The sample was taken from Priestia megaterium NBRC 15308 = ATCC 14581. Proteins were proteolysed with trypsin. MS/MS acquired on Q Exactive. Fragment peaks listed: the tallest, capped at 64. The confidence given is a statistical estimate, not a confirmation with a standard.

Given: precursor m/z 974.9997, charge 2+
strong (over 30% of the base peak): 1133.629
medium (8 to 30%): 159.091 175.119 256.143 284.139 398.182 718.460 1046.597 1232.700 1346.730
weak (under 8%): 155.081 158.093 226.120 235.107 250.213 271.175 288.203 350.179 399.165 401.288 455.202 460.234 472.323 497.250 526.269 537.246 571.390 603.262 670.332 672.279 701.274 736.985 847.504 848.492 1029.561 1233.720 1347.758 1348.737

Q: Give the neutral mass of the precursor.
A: Computed: 1947.985 Da. Method: (m/z − 1.00728) × 2.

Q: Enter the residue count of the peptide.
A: Peptide length = 17 residues.

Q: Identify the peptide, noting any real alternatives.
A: DFGPWNVSAQEFVAILR, confident

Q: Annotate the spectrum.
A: 155.081 -> int GP; 158.093 -> y1-NH3; 159.091 -> immonium W; 175.119 -> y1; 235.107 -> a2; 256.143 -> int PW-CO; 271.175 -> y2-NH3; 284.139 -> int PW; 288.203 -> y2; 398.182 -> int PWN; 399.165 -> b4-H2O; 401.288 -> y3; 455.202 -> int GPWN; 472.323 -> y4; 497.250 -> int PWNV; 571.390 -> y5; 603.262 -> b5; 718.460 -> y6; 847.504 -> y7; 1029.561 -> y9-NH3; 1046.597 -> y9; 1133.629 -> y10; 1232.700 -> y11; 1346.730 -> y12

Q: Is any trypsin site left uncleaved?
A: No site was missed.

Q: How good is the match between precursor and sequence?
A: Taking 974.9994 as the calculated m/z, the error equals +0.3 ppm.

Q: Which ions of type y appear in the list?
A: y1, y2, y3, y4, y5, y6, y7, y9, y10, y11 and y12.

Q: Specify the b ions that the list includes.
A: b5.